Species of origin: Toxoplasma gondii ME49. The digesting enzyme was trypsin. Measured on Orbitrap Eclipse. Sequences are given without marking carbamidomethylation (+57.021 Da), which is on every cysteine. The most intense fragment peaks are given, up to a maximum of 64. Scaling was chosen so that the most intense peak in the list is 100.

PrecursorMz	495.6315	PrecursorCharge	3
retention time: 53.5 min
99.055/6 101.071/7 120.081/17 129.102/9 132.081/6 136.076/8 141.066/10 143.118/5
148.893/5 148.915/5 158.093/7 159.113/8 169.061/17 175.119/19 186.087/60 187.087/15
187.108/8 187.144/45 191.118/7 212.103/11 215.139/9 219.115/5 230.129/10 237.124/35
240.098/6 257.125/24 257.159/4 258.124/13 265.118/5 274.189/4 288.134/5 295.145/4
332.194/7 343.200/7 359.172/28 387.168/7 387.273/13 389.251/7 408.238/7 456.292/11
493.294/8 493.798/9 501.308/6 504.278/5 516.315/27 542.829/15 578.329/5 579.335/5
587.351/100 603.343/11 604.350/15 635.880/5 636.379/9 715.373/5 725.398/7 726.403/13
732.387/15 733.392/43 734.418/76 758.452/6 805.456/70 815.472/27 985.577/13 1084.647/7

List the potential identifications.
TLSVVGIGSSKPLAR
Estimated confidence: 99%

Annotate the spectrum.
  187.144 a2
  815.472 y8
  175.119 y1
  542.829 y11++
  985.577 y10
  456.292 y4
  215.139 b2
  493.798 y10++ M+1
  493.294 y10++
  158.093 y1-NH3
  408.238 y8++
  1084.647 y11
  758.452 y7
  635.880 y13++
Another precursor seems to contribute: ANAFAEIVR, charge 2, m/z 495.77; its peaks: b2 186.087, b3 257.125, y2 274.189, y3 387.273, y4 516.315, y5 587.351, y6 734.418, y7 805.456